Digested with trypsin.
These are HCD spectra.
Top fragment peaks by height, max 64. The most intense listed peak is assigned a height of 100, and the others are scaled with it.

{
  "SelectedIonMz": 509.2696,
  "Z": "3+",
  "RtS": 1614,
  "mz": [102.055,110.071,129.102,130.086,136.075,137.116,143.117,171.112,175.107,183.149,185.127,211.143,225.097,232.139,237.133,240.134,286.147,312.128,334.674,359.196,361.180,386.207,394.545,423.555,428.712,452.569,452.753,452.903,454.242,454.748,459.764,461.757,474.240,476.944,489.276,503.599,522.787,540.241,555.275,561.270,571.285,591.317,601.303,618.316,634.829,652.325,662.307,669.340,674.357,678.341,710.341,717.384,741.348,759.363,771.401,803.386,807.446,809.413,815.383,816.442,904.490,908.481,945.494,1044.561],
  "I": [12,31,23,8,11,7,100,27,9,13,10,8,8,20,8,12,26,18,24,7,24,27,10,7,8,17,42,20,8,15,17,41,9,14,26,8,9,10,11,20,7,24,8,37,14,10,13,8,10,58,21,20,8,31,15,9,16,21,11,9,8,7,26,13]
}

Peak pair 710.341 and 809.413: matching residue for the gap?
The gap equals 99.072 and corresponds to valine (V), which has a residue mass of 99.068.

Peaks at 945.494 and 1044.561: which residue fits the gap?
Gap 99.067: valine (V), residue mass 99.068.

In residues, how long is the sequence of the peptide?
Length: 14 residues.

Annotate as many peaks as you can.
102.055 (E immonium), 110.071 (H immonium), 143.117 (a2+), 171.112 (b2+), 225.097 (int SH), 232.139 (y2+), 237.133 (int HV), 240.134 (b3-H2O+), 312.128 (int SSH), 359.196 (y6++), 361.180 (y3+), 423.555 (y11+++), 452.569 (y12+++), 452.903 (y12+++ isotope), 454.748 (b9++), 489.276 (y4+), 503.599 (precursor-NH3+++), 522.787 (y9++), 591.317 (y10++), 618.316 (y5+), 634.829 (y11++), 669.340 (y12-H2O++), 678.341 (y12++), 710.341 (b7+), 717.384 (y6+), 809.413 (b8+), 816.442 (y7+), 908.481 (b9+), 945.494 (y8+), 1044.561 (y9+)

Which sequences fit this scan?
GLSSHVEVVEKEGR
How sure: 99%
Close rivals: none